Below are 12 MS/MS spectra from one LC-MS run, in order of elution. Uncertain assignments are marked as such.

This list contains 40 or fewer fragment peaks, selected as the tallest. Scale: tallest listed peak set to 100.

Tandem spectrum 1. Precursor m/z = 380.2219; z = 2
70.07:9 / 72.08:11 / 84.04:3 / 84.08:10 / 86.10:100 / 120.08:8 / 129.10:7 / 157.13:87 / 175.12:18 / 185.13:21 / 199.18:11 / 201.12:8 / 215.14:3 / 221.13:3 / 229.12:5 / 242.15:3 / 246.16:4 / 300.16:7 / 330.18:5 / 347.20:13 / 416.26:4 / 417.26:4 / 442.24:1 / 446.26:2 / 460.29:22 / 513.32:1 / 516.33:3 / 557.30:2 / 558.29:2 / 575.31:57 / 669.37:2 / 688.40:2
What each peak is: 175.12 (y1 +R) | 246.16 (y2 +A) | 347.20 (y3 +T) | 460.29 (y4 +I) | 575.31 (y5 +D) | 688.40 (y6 +L) | 185.13 (b2 +AL) | 300.16 (b3 +D) | 330.18 (y3-NH3) | 557.30 (y5-H2O) | 558.29 (y5-NH3) | 157.13 (a2) | 201.12 (int(LD-CO)) | 215.14 (int(IT)) | 229.12 (int(LD)) | 86.10 (imm L/I)
Shortlist: {"ALDITAR": 0.99}

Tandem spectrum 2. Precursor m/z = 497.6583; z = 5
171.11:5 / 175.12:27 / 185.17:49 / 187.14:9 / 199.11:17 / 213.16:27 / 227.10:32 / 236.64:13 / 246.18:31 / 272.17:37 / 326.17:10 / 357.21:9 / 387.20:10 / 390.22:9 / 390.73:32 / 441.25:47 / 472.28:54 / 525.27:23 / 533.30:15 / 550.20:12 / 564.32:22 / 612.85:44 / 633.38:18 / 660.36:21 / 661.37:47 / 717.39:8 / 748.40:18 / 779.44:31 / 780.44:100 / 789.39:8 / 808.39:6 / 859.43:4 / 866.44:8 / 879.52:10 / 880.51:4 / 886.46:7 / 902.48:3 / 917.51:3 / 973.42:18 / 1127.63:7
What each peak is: 246.18 (y2 +VK) | 472.28 (y4 +PE) | 236.64 (y4++) | 660.36 (y6 +ST) | 886.46 (y8 +PE) | 357.21 (y3-H2O) | 525.27 (b5-NH3)
Shortlist: {"QGKDIYTIDHTKPTPESTPEVK": 0.60}

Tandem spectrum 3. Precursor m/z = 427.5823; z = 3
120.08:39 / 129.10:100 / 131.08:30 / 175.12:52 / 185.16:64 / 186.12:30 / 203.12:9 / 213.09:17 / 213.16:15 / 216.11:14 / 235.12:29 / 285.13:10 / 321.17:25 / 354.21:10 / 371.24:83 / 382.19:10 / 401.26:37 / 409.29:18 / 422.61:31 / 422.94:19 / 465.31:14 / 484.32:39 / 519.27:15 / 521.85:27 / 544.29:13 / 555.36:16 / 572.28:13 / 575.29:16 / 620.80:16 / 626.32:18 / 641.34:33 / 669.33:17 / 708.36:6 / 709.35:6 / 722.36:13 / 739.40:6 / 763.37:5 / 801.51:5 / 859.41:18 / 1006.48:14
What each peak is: 175.12 (y1 +R) | 371.24 (y3 +PV) | 484.32 (y4 +L) | 555.36 (y5 +A) | 186.12 (b2 +GK) | 354.21 (y3-NH3) | 708.36 (b7-H2O) | 709.35 (b7-NH3)
Shortlist: {"GKPDLNTALPVR": 0.90}

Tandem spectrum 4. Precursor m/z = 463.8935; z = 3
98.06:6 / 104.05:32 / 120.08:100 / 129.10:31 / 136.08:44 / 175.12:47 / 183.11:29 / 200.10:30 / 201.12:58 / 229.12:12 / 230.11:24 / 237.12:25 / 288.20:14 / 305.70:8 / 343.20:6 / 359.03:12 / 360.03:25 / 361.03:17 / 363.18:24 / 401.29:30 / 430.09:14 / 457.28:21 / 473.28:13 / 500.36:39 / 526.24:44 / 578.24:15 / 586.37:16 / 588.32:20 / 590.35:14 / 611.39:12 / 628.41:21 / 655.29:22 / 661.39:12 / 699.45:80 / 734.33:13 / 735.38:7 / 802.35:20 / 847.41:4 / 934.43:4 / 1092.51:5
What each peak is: 175.12 (y1 +R) | 363.18 (y3 +GM) | 526.24 (y4 +Y) | 655.29 (y5 +E) | 802.35 (y6 +F) | 457.28 (b5) | 588.32 (b6 +M) | 183.11 (b2-NH3) | 120.08 (b3-H2O++) | 201.12 (int(TV)) | 230.11 (int(AGT)) | 104.05 (imm M) | 136.08 (imm Y)
Shortlist: {"KAGTVMFEYGMR": 0.99}

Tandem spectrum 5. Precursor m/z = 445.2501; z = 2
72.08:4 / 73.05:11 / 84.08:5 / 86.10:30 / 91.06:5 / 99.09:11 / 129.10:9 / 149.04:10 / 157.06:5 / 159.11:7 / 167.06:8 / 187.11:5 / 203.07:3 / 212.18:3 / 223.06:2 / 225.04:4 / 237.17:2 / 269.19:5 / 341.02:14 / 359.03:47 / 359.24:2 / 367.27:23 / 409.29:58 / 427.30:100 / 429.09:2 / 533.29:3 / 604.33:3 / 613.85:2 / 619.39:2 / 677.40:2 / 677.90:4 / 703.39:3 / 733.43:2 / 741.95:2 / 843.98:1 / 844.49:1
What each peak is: 533.29 (y5) | 604.33 (y6 +A) | 703.39 (y7 +V) | 187.11 (b2 +SV) | 159.11 (a2) | 72.08 (imm V) | 86.10 (imm L/I)
Shortlist: {"SVVAGLMGR": 0.90}

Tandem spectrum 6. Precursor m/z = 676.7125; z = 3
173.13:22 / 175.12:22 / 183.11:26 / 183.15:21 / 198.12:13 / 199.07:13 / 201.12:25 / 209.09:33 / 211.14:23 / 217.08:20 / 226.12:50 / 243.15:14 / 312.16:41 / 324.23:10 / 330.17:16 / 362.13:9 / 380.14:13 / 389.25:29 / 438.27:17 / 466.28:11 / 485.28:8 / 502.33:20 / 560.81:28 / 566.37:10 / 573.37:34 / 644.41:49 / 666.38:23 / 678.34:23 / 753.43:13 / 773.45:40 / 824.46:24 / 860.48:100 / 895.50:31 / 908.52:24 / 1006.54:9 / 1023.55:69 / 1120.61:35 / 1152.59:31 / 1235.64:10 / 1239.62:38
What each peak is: 753.43 (y6) | 824.46 (y7 +A) | 895.50 (y8 +A) | 1120.61 (y10 +PQ) | 560.81 (y10++) | 1235.64 (y11 +D) | 243.15 (b2 +NK) | 566.37 (b5 +PII) | 908.52 (b8 +NID) | 1006.54 (y9-NH3) | 226.12 (b2-NH3) | 324.23 (int(PII)) | 438.27 (int(PIIN)) | 666.38 (int(PIINID))
Shortlist: {"NKPIINIDPQAAELNHLK": 0.90}
Further peaks fit a co-eluting peptide: ISEYSEAAITIR/2 at m/z 676.86, with 175.12 (y1) | 201.12 (b2) | 330.17 (b3) | 389.25 (y3) | 502.33 (y4) | 573.37 (y5) | 644.41 (y6) | 773.45 (y7) | 860.48 (y8) | 1023.55 (y9) | 1152.59 (y10) | 1239.62 (y11)

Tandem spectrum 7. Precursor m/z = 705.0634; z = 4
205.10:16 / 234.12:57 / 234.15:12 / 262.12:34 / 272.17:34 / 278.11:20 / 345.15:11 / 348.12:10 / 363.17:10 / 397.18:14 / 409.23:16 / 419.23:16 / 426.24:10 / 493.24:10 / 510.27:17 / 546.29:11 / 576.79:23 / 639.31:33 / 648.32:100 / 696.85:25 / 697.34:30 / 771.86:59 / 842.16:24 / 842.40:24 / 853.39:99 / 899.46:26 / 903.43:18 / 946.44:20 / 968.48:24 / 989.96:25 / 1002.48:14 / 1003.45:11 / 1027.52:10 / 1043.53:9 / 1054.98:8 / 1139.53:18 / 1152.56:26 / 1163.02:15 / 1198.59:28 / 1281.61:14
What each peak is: 426.24 (y6++) | 1152.56 (y9 +GED) | 576.79 (y9++) | 1281.61 (y10 +E) | 771.86 (y12++ +NF) | 853.39 (y13++ +Y) | 946.44 (y15++ +SV) | 989.96 (y16++ +S) | 262.12 (b2 +NF) | 363.17 (b3 +T) | 345.15 (b3-H2O) | 234.12 (a2) | 348.12 (int(TMD))
Shortlist: {"NFTMDTESSVYNFEGEDYREKQK": 0.90}
Further peaks fit a co-eluting peptide: LPGNQIFGYGQSK/2 at m/z 704.86, with 234.15 (y2) | 419.23 (y4) | 510.27 (b5) | 639.31 (y6) | 899.46 (y8) | 1027.52 (y9) | 1198.59 (y11)

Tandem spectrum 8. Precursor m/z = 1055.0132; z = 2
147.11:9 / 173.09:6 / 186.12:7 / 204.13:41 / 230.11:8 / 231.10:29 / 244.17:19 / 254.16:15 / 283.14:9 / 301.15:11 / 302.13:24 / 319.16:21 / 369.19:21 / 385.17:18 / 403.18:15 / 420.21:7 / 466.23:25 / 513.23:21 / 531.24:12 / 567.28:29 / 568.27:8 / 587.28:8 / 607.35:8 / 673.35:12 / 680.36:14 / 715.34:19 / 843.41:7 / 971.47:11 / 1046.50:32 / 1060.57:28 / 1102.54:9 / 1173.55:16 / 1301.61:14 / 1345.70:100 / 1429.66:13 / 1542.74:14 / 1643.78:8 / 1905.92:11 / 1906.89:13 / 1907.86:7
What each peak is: 147.11 (y1 +K) | 204.13 (y2 +G) | 319.16 (y3 +D) | 466.23 (y4 +F) | 567.28 (y5 +T) | 680.36 (y6 +L) | 254.16 (b2 +RP) | 369.19 (b3 +D) | 715.34 (b6 +FAQ) | 843.41 (b7 +Q) | 971.47 (b8 +Q) | 1173.55 (b10 +AM) | 1301.61 (b11 +Q) | 1429.66 (b12 +Q) | 1542.74 (b13 +L) | 1643.78 (b14 +T) | 186.12 (y2-H2O) | 301.15 (y3-H2O) | 302.13 (y3-NH3) | 1046.50 (prec-NH3++)
Shortlist: {"RPDFAQQQAMQQLTFDGK": 0.99}

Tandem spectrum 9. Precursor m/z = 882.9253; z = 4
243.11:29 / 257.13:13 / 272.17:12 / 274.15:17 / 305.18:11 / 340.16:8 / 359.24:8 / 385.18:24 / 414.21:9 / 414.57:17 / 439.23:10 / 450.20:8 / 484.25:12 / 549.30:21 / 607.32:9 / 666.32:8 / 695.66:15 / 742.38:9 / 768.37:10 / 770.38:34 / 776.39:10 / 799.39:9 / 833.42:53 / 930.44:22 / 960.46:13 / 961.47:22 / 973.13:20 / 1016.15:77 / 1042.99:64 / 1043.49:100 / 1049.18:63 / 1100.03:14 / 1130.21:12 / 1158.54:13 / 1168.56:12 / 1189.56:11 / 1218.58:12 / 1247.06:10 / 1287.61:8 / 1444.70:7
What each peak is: 305.18 (y3 +ASK) | 549.30 (y5 +PF) | 799.39 (y7 +SY) | 930.44 (y16++) | 1042.99 (y18++ +PQ) | 695.66 (y18+++) | 1218.58 (y21++ +THL) | 257.13 (b3 +AAN) | 385.18 (b4 +Q) | 484.25 (b5 +V) | 666.32 (b12++) | 1444.70 (b13 +L) | 1287.61 (y11-NH3) | 340.16 (int(PQN)) | 1043.49 (y18++ M+1)
Shortlist: {"AANQVEETLHTHLPQNPETNFRDSSYPFASK": 0.90}

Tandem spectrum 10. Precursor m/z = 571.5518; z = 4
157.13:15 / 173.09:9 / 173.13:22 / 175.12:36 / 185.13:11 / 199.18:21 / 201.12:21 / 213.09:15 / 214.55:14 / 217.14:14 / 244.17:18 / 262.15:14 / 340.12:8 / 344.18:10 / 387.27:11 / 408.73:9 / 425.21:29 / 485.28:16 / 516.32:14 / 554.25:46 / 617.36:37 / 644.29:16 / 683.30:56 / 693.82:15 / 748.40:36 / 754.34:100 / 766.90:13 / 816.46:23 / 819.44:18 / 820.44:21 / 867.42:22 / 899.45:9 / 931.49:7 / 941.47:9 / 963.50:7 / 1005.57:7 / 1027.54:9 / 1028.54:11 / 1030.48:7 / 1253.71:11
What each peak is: 175.12 (y1 +R) | 262.15 (y2 +S) | 425.21 (y3 +Y) | 554.25 (y4 +E) | 683.30 (y5 +E) | 754.34 (y6 +A) | 867.42 (y7 +I) | 1030.48 (y8 +Y) | 1253.71 (b12) | 199.18 (a2) | 157.13 (int(IA-CO)) | 185.13 (int(IA))
Shortlist: {"IIKPTLTQESAAYIAEEYSR": 0.90}

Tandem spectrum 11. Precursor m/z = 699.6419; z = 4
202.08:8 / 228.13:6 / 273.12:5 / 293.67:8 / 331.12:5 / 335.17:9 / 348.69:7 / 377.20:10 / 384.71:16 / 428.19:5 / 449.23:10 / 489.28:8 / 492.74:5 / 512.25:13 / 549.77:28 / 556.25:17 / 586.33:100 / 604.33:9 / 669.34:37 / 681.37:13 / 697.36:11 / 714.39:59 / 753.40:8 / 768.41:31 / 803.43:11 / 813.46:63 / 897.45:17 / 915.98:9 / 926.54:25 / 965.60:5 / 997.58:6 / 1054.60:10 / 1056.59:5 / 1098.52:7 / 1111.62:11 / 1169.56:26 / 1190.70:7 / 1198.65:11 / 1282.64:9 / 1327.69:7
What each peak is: 965.60 (y10) | 1190.70 (y13 +PAG) | 753.40 (b6) | 377.20 (b6++) | 604.33 (b10++) | 681.37 (b12++ +PG) | 803.43 (b14++ +PF) | 915.98 (b17++ +PAG) | 1056.59 (b20++ +PLA) | 1198.65 (b24++)
Shortlist: {"RRPEVDPLPFPGPFPAGPLAVAGGPRK": 0.90}

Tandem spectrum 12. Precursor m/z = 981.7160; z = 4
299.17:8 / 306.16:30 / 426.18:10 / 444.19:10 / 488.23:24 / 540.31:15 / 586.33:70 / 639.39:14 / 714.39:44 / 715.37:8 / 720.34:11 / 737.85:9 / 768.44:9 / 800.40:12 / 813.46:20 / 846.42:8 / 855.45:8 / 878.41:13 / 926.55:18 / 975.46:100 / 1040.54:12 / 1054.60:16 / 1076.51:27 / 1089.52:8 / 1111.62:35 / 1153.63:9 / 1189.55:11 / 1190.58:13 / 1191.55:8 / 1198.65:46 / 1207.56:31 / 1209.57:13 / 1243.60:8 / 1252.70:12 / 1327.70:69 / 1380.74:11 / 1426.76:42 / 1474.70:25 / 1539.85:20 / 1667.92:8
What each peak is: 306.16 (y2 +MR) | 720.34 (y6) | 878.41 (y8 +GT) | 975.46 (y9 +P) | 488.23 (y9++) | 1076.51 (y10 +T) | 1474.70 (y14) | 737.85 (y14++) | 1089.52 (y21++) | 846.42 (b8) | 1207.56 (b11 +TPY) | 1189.55 (b11-H2O)
Shortlist: {"QTQFGGLNTPYPGGLNTPYPGGMTPGLMTPGTGELDMR": 0.60}

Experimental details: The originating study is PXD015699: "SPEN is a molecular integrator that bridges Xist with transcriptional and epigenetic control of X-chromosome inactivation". The specimen is from Mus musculus. Conditions of this sample: material: nuclear extract; extract: GFP-trap immunoprecipitate. The proteins had been digested by trypsin. These are HCD spectra acquired on Q Exactive HF-X.